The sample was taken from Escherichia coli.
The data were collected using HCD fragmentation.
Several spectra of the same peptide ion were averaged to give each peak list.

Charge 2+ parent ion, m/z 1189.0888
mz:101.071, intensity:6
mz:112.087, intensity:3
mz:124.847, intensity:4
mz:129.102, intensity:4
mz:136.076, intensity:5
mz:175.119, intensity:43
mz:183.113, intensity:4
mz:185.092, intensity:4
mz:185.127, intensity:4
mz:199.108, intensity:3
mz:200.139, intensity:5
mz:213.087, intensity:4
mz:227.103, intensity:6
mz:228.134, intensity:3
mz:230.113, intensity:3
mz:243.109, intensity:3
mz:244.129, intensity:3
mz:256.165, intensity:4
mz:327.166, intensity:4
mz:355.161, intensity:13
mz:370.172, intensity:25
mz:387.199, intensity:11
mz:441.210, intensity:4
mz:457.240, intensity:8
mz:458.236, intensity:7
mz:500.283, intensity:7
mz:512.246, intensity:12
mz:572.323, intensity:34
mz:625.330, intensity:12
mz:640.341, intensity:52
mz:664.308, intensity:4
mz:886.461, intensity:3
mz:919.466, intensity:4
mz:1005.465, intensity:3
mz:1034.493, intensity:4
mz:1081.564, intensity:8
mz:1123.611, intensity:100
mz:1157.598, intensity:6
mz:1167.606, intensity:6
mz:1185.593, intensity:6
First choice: QVTTPEQYPLSVN[Deamidated]GVVTACNQK
Assignment confidence: 60%
Not ruled out: none of these [40%]
Fragment ions: 101.071 (a1); 129.102 (y1-H2O); 136.076 (immonium Y); 200.139 (a2); 228.134 (b2); 664.308 (y6); 919.466 (y9); 1034.493 (y10)